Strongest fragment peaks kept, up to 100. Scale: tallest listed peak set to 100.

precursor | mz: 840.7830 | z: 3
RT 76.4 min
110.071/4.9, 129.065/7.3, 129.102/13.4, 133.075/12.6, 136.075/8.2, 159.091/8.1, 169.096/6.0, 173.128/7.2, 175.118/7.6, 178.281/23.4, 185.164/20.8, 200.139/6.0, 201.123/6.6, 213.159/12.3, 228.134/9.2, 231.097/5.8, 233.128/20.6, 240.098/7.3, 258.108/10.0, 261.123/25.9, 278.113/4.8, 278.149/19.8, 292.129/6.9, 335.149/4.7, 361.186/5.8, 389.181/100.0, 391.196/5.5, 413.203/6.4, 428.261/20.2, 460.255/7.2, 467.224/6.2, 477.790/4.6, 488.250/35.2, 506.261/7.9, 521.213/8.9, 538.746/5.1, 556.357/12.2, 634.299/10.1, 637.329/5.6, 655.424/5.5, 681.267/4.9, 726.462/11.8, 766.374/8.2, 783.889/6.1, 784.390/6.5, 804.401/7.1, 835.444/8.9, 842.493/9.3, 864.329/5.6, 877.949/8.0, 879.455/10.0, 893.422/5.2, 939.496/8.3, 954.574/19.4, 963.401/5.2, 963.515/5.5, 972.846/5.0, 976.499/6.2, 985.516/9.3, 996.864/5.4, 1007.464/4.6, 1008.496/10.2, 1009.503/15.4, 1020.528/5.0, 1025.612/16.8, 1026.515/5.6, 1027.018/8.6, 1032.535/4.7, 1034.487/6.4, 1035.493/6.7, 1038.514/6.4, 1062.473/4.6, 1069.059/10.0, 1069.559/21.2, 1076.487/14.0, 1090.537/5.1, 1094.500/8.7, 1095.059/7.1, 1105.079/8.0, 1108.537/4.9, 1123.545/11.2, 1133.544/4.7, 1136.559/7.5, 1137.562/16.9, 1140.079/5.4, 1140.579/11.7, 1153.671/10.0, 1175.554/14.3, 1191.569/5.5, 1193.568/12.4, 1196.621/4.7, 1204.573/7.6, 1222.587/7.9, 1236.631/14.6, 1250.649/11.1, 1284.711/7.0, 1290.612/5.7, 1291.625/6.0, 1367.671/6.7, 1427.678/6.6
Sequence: KLVQTTYEC(cam)LMQAIDAVKPGVR
Match confidence: 0.99
Modified residues: carbamidomethylation on C9; Calculated monoisotopic mass: 2519.3240 Da; Explained intensity: 21%; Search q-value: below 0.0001; Source protein: Methionine aminopeptidase 1 (METAP1, P53582); Residues: 247-268; Organism: Homo sapiens; Observed mass: 2519.327 Da
Assigned peaks: immonium Y at 136.075, y1 at 175.118, y4 at 428.261, y9++ at 477.790, y5 at 556.357, y6 at 655.424, y7 at 726.462, b13++ at 783.889, b13++ M+1 at 784.390, y9 at 954.574, b8 at 963.515, y10 at 1025.612, y18++ at 1026.515, y18++ M+1 at 1027.018, y19++ at 1090.537, b9 at 1123.545, y20++ at 1140.079, y20++ M+1 at 1140.579, y11 at 1153.671, y21++ at 1196.621, b10 at 1236.631, y12 at 1284.711, b11 at 1367.671

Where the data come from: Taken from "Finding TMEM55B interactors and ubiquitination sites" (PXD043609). The specimen is from Homo sapiens. Experimental condition: strain: U2OS; material: cells; genotype: overexpression of TMEM55B-GFP; extract: GFP immunoprecipitation, gel bands. The protein sample was treated with trypsin for digestion. Instrument and fragmentation method: Orbitrap Fusion Lumos, HCD.